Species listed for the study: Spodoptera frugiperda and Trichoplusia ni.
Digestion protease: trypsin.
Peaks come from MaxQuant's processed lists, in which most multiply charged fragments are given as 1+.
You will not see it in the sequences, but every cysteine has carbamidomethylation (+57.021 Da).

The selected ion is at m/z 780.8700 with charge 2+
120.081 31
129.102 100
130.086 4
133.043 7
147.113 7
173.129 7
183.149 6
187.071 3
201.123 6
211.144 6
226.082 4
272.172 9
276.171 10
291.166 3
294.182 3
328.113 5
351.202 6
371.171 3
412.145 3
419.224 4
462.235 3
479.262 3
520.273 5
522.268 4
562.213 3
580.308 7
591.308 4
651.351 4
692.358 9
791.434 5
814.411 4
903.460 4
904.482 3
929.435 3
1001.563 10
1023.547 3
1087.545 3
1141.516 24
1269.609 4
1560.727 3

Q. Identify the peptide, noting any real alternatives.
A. SGFKPDDYATQGFK (99%)

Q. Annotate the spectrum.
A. 129.102 y(1)-H2O | 120.081 immonium F | 1141.516 y(10) | 276.171 y(2)-H2O | 147.113 y(1) | 580.308 y(5) | 351.202 y(3) | 328.113 int(PDD) | 1269.609 y(11) | 814.411 y(7) | 130.086 y(1)-NH3 | 651.351 y(6) | 479.262 y(4) | 929.435 y(8) | 462.235 y(4)-NH3 | 294.182 y(2) | 1560.727 precursor | 562.213 int(PDDYA)

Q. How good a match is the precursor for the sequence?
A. The calculated value is m/z 780.8701, and the resulting error is -0.1 ppm.